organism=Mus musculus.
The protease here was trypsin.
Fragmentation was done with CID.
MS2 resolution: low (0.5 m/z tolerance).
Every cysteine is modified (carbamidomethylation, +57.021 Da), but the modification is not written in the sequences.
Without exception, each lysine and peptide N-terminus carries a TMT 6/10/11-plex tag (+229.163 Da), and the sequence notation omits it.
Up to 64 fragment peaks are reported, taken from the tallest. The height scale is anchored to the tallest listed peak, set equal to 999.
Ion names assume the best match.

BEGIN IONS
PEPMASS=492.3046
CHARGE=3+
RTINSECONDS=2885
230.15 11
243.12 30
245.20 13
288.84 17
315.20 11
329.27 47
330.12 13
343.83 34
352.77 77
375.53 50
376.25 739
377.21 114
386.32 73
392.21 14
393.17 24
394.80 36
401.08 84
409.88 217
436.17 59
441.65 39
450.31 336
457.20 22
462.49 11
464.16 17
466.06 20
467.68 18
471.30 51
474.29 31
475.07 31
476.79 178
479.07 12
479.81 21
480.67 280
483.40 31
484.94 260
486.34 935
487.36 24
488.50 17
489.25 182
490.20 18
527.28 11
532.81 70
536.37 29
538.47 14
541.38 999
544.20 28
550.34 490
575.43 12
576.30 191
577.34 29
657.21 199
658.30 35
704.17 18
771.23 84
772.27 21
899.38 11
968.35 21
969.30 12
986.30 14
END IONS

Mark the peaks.
376.25: y1 +K, 489.25: y2 +I, 576.30: y3 +S, 352.77: y4++ +Q, 409.88: y5++ +N, 457.20: b2 +IN, 544.20: b3 +S, 657.21: b4 +L, 329.27: b4++, 771.23: b5 +N, 386.32: b5++, 450.31: b6++ +Q, 550.34: b8++ +SI, 471.30: y2-H2O, 968.35: b7-H2O, 484.94: b7-H2O++, 541.38: b8-H2O++, 401.08: y5-H2O++ or y5-NH3++, 486.34: p-H2O+++, 377.21: y1 M+1, 490.20: y2 M+1, 577.34: y3 M+1, 658.30: b4 M+1, 772.27: b5 M+1, 969.30: b7-H2O M+1

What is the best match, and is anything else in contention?
INSLNQSIK (confidence 99%)

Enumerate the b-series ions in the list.
b2, b3, b4, b5, b6 and b8.

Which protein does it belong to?
Armadillo repeat-containing protein 10 (Armc10, Q9D0L7), residues 110 to 118.

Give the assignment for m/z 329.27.
m/z 329.27 is due to b4++, that is, the first 4 residues (INSL), charge 2+.